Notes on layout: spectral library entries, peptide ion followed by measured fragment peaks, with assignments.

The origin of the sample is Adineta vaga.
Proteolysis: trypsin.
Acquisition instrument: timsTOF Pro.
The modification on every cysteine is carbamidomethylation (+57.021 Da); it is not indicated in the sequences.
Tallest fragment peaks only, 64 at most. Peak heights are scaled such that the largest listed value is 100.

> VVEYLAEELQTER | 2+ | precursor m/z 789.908
m=293.113;h=5 internal-EY
m=328.186;h=21 b3
m=344.147;h=13
m=387.201;h=7 y3-H2O
m=388.191;h=5
m=392.181;h=5 internal-VEY
m=405.215;h=5
m=406.200;h=8 internal-EYL
m=413.168;h=8
m=463.258;h=10 a4
m=467.227;h=13
m=476.181;h=5
m=477.235;h=5 internal-EYLA
m=491.253;h=22 b4
m=504.177;h=15
m=505.265;h=15 internal-VEYL
m=526.251;h=5
m=533.269;h=20 y4
m=559.310;h=5
m=576.306;h=8
m=576.343;h=7 a5
m=588.269;h=6
m=604.288;h=14
m=604.334;h=16 b5
m=617.261;h=6
m=628.341;h=8 y5-H2O
m=646.352;h=18 y5
m=674.825;h=5
m=675.374;h=11 b6
m=751.354;h=11
m=757.386;h=9 y6-H2O
m=775.396;h=32 y6
m=848.406;h=61
m=886.428;h=10 y7-H2O
m=904.440;h=57 y7
m=913.424;h=5
m=933.454;h=5 b8
m=944.428;h=5
m=957.461;h=11 y8-H2O
m=962.447;h=41
m=974.418;h=5
m=975.476;h=99 y8
m=1038.510;h=7
m=1075.534;h=14
m=1088.559;h=43 y9
m=1151.594;h=6
m=1233.615;h=7 y10-H2O
m=1235.564;h=28
m=1251.623;h=22 y10
m=1292.706;h=8
m=1349.650;h=7
m=1362.646;h=5 y11-H2O
m=1379.644;h=5
m=1380.661;h=15 y11
m=1463.671;h=6
m=1560.780;h=5
m=1560.798;h=6
m=1561.679;h=7
m=1563.751;h=8
m=1578.704;h=100
m=1578.773;h=15
m=1578.844;h=14
m=1581.785;h=17
m=5000.000;h=43
Confidence in the match: 99%

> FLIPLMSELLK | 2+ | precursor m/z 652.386
m=233.165;h=10 a2
m=261.160;h=9 b2
m=374.244;h=3 b3
m=530.265;h=1
m=540.250;h=1
m=558.260;h=5 internal-PLMSE
m=589.355;h=4 y5
m=643.349;h=3
m=671.345;h=9 internal-PLMSEL
m=720.396;h=12 y6
m=756.432;h=2
m=784.426;h=5
m=833.481;h=8 y7
m=897.512;h=1
m=912.520;h=2 y8-H2O
m=930.534;h=100 y8
m=1043.618;h=15 y9
Confidence in the match: 99%